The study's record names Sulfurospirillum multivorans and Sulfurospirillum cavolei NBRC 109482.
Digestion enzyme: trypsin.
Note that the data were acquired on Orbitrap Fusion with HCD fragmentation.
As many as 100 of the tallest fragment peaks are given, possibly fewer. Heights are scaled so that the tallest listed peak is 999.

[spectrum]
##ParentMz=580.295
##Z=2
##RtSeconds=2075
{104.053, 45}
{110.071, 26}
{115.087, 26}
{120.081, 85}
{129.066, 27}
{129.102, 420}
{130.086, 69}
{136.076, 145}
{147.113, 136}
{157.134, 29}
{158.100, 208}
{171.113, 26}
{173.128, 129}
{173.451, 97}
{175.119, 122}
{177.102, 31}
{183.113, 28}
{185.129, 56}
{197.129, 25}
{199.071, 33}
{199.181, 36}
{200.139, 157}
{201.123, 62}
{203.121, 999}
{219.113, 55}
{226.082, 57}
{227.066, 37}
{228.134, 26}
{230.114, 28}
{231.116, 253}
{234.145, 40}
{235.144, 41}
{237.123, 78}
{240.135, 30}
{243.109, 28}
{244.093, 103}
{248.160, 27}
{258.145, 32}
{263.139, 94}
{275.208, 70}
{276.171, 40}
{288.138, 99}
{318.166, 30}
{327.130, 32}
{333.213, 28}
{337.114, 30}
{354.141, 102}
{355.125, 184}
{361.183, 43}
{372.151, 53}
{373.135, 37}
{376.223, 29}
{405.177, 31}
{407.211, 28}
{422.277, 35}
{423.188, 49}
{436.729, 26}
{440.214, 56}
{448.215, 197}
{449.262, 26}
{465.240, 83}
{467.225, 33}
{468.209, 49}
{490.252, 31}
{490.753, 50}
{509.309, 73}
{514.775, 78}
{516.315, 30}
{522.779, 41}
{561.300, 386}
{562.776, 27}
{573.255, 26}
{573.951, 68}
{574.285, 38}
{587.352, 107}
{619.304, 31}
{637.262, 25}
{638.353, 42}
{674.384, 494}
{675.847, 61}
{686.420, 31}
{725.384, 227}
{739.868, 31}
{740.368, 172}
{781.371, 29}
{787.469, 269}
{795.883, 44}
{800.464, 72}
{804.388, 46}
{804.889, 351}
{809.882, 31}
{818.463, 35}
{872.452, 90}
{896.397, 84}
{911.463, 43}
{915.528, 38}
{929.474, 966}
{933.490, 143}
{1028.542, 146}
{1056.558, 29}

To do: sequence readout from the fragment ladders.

The uncharged mass of the precursor at m/z 580.295 (2+) is 1158.575 Da.

y-ion ladder, read starting at the C-terminus, from H2O plus a proton (19.018):
y1 147.113: +128.095 = K
y2 275.208: +128.095 = K
y3 422.277: +147.069 = F
y4 509.309: +87.032 = S
y5 638.353: +129.044 = E
y6 725.384: +87.031 = S
y7 872.452: +147.068 = F
y8 929.474: +57.022 = G
y9 1028.542: +99.068 = V
From the final y ion to the whole peptide (MH+): 131.04 = M

Reading the b ions from the N-terminus, with a proton (1.007) as the start:
b2 231.116: +230.109 = possibly E + T, or M + V
b3 288.138: +57.022 = G

This spectrum was matched to MVGFSESFKK, which has a computed mass of 1158.574 Da.

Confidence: 99%
Fragment ions:
  104.053 M immonium
  120.081 F immonium
  129.102 y1-H2O
  130.086 y1-NH3
  147.113 y1
  203.121 a2
  231.116 b2
  275.208 y2
  288.138 b3
  422.277 y3
  436.729 y7++
  465.240 y8++
  509.309 y4
  514.775 y9++
  638.353 y5
  725.384 y6
  872.452 y7
  911.463 y8-H2O
  929.474 y8
  1028.542 y9